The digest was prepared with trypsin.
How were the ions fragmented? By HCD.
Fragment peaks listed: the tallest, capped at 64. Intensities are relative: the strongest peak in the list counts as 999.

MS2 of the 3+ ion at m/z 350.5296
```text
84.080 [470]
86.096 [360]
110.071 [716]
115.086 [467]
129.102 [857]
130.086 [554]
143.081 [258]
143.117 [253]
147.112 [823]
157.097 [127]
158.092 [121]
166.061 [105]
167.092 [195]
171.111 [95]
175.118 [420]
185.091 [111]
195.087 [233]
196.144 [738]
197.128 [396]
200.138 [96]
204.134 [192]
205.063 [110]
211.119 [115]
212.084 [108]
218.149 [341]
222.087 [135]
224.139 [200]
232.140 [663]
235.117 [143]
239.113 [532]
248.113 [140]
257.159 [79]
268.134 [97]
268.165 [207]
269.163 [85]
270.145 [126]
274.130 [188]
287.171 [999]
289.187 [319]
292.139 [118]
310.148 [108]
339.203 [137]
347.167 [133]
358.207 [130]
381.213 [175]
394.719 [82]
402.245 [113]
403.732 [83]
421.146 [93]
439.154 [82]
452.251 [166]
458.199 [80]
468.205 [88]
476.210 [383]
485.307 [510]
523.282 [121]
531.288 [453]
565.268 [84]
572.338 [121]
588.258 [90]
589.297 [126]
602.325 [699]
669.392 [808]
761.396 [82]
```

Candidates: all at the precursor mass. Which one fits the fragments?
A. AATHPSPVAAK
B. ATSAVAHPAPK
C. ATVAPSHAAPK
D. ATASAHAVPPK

A fits best. b and y ions that find a matching peak: 10 for A, 1 for B, 1 for C and 3 for D.

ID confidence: 0.99
Assignments: imm K-NH3 (84.080); imm H (110.071); a(2) (115.086); y(1)-H2O (129.102); y(1)-NH3 (130.086); b(2) (143.081); y(1) (147.112); y(2)-H2O (200.138); y(2) (218.149); internal-PVA (268.165); y(3) (289.187); internal-ATH-H2O (292.139); internal-ATH (310.148); internal-PVAA (339.203); internal-PSPV (381.213); y(8)-H2O^2 (394.719); y(8)^2 (403.732); internal-PSPVA (452.251); y(5) (485.307); b(6) (565.268); y(6) (572.338); y(7) (669.392); b(8) (761.396)